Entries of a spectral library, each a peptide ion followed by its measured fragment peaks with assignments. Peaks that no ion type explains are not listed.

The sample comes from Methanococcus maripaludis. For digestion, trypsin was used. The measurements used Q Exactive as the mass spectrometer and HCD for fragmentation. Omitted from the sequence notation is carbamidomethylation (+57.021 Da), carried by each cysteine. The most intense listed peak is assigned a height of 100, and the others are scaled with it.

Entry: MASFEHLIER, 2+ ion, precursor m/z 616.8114
86.097 | 80% L/I immonium
102.056 | 9% E immonium
104.054 | 63% M immonium
110.072 | 35% H immonium
120.081 | 25% F immonium
158.093 | 8% y1-NH3
159.077 | 8% int(AS)
175.090 | 93% a2
175.119 | 81% y1
203.085 | 58% b2
207.114 | 34% int(SF-CO)
235.108 | 16% int(SF)
249.123 | 10% int(FE-CO)
251.151 | 6% int(HL)
267.109 | 6% int(EH)
272.107 | 21% b3-H2O
277.118 | 7% int(FE)
290.117 | 33% b3
304.163 | 19% y2
334.199 | 41% y5 2+
389.715 | 11% y6-H2O 2+
398.719 | 9% y6 2+
417.247 | 39% y3
472.255 | 21% y7 2+
501.209 | 7% int(SFEH)
506.766 | 18% y8-H2O 2+
515.771 | 69% y8 2+
530.331 | 60% y4
542.283 | 10% y9-H2O 2+
551.290 | 46% y9 2+
607.804 | 8% precursor-H2O 2+
650.365 | 6% y5-NH3
667.390 | 100% y5
703.285 | 9% b6
778.422 | 7% y6-H2O
796.433 | 62% y6
816.370 | 7% b7
943.501 | 40% y7
1012.516 | 6% y8-H2O
1030.534 | 87% y8
1101.572 | 30% y9
Estimated confidence: near certain, 99%

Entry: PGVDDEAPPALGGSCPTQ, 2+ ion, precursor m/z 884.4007
127.087 | 18% a2
130.051 | 11% y1-NH3
133.044 | 9% C(cam) immonium
147.077 | 30% y1
155.082 | 20% b2
199.108 | 18% int(PT)
248.124 | 24% y2
254.151 | 11% b3
327.168 | 21% y3-H2O
345.178 | 100% y3
369.178 | 32% b4
379.234 | 17% int(PPAL)
466.195 | 11% b5-H2O
484.206 | 30% b5
505.209 | 19% y4
595.236 | 11% b6-H2O
656.291 | 14% a7
666.277 | 12% b7-H2O
684.286 | 38% b7
706.286 | 19% y7
819.372 | 9% y8
949.429 | 16% b10
987.454 | 15% y10
1062.515 | 17% b11
1066.505 | 11% y11-H2O
1084.511 | 82% y11
1423.622 | 9% b15
Estimated confidence: near certain, 99%